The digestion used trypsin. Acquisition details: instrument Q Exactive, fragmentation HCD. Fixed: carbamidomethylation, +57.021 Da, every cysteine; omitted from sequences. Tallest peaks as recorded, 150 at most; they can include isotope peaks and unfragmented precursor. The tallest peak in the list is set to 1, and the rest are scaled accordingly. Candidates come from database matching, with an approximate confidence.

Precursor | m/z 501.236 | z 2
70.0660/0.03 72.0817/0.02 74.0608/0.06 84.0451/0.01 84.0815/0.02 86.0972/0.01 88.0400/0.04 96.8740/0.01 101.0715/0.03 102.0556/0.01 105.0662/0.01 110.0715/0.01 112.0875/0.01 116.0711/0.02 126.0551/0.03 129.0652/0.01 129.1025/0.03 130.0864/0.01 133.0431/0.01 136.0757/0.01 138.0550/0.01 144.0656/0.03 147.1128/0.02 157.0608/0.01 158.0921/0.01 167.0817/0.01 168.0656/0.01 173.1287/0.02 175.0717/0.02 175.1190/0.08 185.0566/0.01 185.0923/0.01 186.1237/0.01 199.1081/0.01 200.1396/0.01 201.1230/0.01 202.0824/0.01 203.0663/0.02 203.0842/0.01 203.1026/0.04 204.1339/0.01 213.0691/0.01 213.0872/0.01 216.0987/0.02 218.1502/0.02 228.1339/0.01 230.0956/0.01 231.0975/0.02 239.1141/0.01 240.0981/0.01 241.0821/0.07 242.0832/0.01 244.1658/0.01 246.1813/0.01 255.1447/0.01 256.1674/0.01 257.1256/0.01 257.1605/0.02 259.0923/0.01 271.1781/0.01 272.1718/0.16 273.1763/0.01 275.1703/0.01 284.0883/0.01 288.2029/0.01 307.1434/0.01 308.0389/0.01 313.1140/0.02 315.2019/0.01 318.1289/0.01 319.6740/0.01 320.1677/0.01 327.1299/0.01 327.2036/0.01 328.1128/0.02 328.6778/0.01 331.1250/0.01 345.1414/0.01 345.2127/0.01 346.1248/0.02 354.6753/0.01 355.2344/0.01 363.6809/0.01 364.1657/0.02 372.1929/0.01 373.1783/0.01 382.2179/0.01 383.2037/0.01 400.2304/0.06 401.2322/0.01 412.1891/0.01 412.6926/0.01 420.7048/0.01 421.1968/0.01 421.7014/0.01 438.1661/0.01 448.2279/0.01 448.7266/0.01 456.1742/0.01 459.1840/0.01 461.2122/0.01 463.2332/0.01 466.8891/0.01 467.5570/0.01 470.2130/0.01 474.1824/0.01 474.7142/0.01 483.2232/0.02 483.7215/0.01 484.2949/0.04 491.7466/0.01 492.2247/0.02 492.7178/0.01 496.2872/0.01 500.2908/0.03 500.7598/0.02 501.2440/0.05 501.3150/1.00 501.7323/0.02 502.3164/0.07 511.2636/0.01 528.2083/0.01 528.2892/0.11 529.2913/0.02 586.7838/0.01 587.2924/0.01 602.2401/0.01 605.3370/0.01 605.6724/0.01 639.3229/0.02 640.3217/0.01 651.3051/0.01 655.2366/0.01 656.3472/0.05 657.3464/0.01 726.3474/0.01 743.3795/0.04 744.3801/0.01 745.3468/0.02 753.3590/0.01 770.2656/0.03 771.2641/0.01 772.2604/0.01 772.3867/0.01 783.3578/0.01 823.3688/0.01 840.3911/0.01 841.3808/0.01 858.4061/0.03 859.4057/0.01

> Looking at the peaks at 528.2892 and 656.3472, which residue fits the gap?
Delta = 128.0580; match: glutamine (Q) (residue mass 128.0586).

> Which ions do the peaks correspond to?
y1: 175.12
y2: 272.17
y3: 400.23
y4: 528.29
y5: 656.35
y5(2+): 328.68
y6: 743.38
y6(2+): 372.19
y7: 858.41
b1: 144.07
b2: 259.09
b3: 346.12
b4: 474.18
b5: 602.24
y1-17: 158.09
y2-17: 255.14
y3-18: 382.22
y3-17: 383.20
y4-17: 511.26
y5-17: 639.32
y5-17(2+): 320.17
y6-17: 726.35
y6-17(2+): 363.68
y7-18: 840.39
y7-17: 841.38
y7-18(2+): 420.70
y7-17(2+): 421.20
b2-18: 241.08
b3-18: 328.11
b4-18: 456.17
a1: 116.07
a2: 231.10
a3: 318.13
precursor-17(2+): 492.72
internal DS-28: 175.07
internal DS-18: 185.06
internal DS: 203.07
internal SQ: 216.10
internal QQ: 257.13
internal DSQ-18: 313.11
internal DSQ: 331.13
internal DSQQ: 459.18
imm(P): 70.07
imm(T): 74.06
imm(Q-17): 84.05
imm(D): 88.04
imm(Q): 101.07
imm(R-17): 112.09
b2-18 13C: 242.08
y2 13C: 273.18
y3 13C: 401.23
y4 13C: 529.29
y5-17 13C: 640.32
y5 13C: 657.35
y6 13C: 744.38
y7 13C: 859.41

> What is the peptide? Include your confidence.
- (ac)-TDSQQQPR (high, 99%)

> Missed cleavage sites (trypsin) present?
No missed cleavages.